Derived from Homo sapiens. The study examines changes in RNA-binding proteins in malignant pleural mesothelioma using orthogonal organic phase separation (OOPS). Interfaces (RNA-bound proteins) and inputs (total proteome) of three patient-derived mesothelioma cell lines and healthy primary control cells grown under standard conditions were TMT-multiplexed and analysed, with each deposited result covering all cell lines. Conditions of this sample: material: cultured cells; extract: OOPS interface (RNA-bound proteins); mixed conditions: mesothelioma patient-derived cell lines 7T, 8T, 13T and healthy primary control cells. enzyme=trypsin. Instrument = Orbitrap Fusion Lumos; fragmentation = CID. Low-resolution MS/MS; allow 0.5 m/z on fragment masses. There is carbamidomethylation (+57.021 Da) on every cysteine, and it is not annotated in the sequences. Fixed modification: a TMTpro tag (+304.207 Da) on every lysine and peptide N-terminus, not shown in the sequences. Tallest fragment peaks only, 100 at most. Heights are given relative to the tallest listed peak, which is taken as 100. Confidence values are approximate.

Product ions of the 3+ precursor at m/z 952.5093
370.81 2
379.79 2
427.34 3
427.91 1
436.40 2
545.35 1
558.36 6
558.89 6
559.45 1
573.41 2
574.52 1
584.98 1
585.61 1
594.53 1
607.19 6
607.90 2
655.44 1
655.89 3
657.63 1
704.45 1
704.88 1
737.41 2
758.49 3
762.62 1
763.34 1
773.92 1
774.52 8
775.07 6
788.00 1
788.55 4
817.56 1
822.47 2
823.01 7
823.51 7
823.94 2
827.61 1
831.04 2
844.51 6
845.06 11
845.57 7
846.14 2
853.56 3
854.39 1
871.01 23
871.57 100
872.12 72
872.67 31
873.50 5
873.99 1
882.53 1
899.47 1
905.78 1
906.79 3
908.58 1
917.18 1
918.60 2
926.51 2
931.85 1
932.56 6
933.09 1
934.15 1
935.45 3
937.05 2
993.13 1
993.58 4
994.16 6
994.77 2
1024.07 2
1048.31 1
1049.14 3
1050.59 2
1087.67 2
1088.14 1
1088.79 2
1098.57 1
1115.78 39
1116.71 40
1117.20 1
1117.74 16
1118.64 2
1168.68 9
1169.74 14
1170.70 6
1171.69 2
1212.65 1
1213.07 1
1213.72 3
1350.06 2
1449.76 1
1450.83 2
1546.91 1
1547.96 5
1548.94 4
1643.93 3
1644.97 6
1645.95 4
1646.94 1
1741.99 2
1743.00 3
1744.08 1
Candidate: QSHTLPFPPPPALPFYPASAYPR
How sure: 0.90
Calculated mass: 2854.5131 Da | Mass error: -2.5 ppm | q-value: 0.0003 | Order not shown by the fragments: Q1-T4, P6-F7, P9-L13, P14-R23
Ions assigned: 379.79 = b4 2+, 436.40 = b5 2+, 558.36 = b7 2+, 607.19 = b8 2+, 758.49 = b4, 844.51 = b13 2+, 853.56 = b5-H2O, 854.39 = b5-H2O isotope, 871.01 = y16 2+, 871.57 = b5, 1115.78 = b7, 1168.68 = y10, 1643.93 = y15